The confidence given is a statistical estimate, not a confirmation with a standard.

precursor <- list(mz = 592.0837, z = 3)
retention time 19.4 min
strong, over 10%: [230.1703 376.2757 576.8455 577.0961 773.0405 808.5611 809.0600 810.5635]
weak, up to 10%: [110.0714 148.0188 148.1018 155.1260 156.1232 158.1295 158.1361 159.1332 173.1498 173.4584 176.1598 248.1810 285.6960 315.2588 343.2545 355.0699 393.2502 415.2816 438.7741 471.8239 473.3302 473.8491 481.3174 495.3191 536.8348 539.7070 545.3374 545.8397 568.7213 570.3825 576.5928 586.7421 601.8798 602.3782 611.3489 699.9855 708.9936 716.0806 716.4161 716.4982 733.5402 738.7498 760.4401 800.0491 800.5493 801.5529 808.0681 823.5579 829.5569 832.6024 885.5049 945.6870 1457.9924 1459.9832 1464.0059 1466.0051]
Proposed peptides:
1) (tmt)-IK(tmt)EIVK(tmt)K(tmt) | fairly confident, 90%
Modified residues: a TMT 6/10/11-plex tag on the N-terminus, a TMT 6/10/11-plex tag on K2, a TMT 6/10/11-plex tag on K6 and a TMT 6/10/11-plex tag on K7 | Chemical formula: C72[13C]16H156N14[15N]4O18 | Mass error: +1.7 ppm | Intensity explained: 13% | Measured neutral mass: 1773.229 Da
Peaks accounted for: 230.1703 intact tag; 376.2757 y1; 716.4982 y6^2; 699.9855 b6^2; 829.5569 b3; 733.5402 y2; 415.2816 b3^2; 343.2545 b1; 832.6024 y3; 471.8239 b4^2; 315.2588 a1; 945.6870 y4

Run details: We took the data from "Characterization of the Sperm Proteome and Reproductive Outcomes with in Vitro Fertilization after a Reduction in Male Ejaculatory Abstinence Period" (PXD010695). Species: Homo sapiens. For digestion, trypsin was used. Fragmentation by HCD; spectra measured on Orbitrap Fusion.